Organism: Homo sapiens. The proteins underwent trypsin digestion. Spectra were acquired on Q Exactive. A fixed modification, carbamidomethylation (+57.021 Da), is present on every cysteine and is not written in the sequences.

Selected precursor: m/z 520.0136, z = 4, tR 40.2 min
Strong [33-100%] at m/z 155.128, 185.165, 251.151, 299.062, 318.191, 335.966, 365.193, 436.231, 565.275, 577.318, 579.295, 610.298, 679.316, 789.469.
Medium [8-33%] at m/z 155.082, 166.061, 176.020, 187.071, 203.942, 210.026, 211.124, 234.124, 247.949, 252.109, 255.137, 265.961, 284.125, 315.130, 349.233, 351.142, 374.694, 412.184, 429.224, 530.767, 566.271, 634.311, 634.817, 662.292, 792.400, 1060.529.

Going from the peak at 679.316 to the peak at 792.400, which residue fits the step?
A gap of 113.084 fits leucine or isoleucine (L/I), residue mass 113.084.

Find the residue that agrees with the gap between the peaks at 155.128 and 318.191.
A difference of 163.063 is observed; it matches tyrosine (Y), residue mass 163.063.

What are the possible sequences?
{"IHNAENIQPGEQK(+8)YEYK(+8)": "confident, 99%"}

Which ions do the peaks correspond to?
{"251.151": "b2", "318.191": "y2", "679.316": "b6", "579.295": "y9^2", "365.193": "b3", "155.128": "y1", "565.275": "b5", "436.231": "b4", "610.298": "y4", "1060.529": "y8", "429.224": "y3-H2O", "315.130": "int. NAE", "187.071": "int. GE", "412.184": "int. QPGE", "284.125": "int. PGE", "155.082": "int. PG", "252.109": "int. HN", "530.767": "y8^2", "662.292": "b6-NH3", "792.400": "b7"}

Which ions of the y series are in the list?
y1, y2, y4, y8 and y9.

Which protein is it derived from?
Eukaryotic translation initiation factor 4 gamma 1 (EIF4G1, Q04637), residues 581 to 597.

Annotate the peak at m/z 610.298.
Identity of m/z 610.298: y4 - the last 4 residues (YEYK), charge 1+.